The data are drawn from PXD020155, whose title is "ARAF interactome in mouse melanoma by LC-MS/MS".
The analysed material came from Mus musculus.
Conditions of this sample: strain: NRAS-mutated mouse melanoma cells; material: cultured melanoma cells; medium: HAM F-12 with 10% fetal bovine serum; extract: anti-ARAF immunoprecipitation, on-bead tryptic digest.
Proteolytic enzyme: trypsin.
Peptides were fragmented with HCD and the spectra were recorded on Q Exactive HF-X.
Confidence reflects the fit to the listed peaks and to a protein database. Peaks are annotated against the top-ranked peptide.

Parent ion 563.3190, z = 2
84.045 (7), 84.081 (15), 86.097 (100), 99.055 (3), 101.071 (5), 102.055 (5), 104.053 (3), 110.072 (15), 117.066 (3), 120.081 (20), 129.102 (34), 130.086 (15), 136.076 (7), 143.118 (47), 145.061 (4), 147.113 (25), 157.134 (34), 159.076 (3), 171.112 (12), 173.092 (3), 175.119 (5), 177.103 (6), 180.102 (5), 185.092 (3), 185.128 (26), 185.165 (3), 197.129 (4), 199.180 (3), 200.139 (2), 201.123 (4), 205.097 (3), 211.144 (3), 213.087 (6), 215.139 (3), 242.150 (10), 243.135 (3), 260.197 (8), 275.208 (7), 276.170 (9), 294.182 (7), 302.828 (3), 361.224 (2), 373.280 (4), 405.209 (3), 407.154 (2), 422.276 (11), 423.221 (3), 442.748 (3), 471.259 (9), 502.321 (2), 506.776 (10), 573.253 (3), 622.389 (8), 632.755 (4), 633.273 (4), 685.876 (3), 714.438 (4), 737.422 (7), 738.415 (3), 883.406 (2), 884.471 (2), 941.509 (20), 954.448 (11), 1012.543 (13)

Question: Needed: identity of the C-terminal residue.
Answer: Lysine, i.e. K.

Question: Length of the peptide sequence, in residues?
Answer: 10 residues in total.

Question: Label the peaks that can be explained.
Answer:
y1 147.113
y2 275.208
y3 422.276
y5 622.389
y6 737.422
y7^2 442.748
y8 941.509
y8^2 471.259
y9 1012.543
y9^2 506.776
b2 185.128
b3 242.150
y1-18 129.102
y1-17 130.086
a2 157.134
GF-28 internal 177.103
SI internal 201.123
GF internal 205.097
FK internal 276.170
GFDS internal 407.154
imm(K-17) 84.081
imm(L/I) 86.097
imm(F) 120.081

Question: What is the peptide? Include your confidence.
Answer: IAGFDSIFKK, probability 0.99

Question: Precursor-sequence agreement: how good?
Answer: The theoretical value, m/z 563.3188, yields a relative error of +0.4 ppm.

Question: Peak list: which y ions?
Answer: y1, y2, y3, y5, y6, y7, y8 and y9.